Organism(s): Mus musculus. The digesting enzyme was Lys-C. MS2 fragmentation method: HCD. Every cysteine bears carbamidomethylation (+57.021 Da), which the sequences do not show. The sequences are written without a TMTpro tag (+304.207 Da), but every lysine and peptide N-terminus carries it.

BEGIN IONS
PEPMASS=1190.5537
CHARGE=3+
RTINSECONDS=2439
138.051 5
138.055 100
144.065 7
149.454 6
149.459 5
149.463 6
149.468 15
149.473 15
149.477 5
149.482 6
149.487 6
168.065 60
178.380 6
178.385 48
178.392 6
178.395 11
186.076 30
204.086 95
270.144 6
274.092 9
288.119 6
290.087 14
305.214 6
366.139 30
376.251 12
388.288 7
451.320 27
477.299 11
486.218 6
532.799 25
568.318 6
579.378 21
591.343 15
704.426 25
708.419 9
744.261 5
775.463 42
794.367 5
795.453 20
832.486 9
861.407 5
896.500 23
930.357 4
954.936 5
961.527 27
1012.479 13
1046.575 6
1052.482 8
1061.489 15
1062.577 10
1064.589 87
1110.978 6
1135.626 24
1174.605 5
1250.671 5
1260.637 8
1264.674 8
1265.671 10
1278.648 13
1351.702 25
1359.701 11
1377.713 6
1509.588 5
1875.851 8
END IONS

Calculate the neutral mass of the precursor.
That works out to 3568.639 Da: (m/z − 1.00728) × 3.

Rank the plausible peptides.
ATNLAGETESVS[Phospho]DCADNVSEAPATSEQK (prob. 90%) / ATNLAGETES[Phospho]VSDCADNVSEAPATSEQK (prob. 5%)
Too few site-determining ions to place the modification firmly.

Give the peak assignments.
internal-PAT (270.14) | internal-GET (288.12) | tag ion (305.21) | b1 (376.25) | y1 (451.32) | b2 (477.30) | internal-PATSE (486.22) | y7++ (532.80) | y8++ (568.32) | y2 (579.38) | b3 (591.34) | b4 (704.43) | y3 (708.42) | b5 (775.46) | y4 (795.45) | b6 (832.49) | y5 (896.50) | b7 (961.53) | y7-H2O (1046.58) | b8 (1062.58) | y7 (1064.59) | y8 (1135.63) | b10-H2O (1260.64) | y9 (1264.67) | y9 isotope (1265.67) | b10 (1278.65) | y10 (1351.70) | b11-H2O (1359.70) | b11 (1377.71)

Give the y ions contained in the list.
y1, y2, y3, y4, y5, y7, y8, y9 and y10.

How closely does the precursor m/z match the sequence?
m/z calculated: 1190.5531. Resulting error: +0.5 ppm.